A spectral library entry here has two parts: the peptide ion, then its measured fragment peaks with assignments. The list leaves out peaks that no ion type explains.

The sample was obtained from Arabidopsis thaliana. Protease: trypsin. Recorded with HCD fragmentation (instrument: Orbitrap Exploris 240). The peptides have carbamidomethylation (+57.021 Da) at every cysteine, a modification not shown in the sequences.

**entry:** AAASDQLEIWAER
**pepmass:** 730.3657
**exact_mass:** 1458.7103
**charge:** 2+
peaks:
115.087|63 [a2], 143.082|100 [b2], 158.093|10 [y1-NH3], 159.092|10 [W immonium], 175.120|58 [y1], 214.120|32 [b3]
304.160|15 [y2], 375.199|27 [y3], 416.175|10 [b5], 561.278|36 [y4], 674.368|22 [y5], 803.408|35 [y6]
916.482|14 [y7]
//
Confidence in the match: secure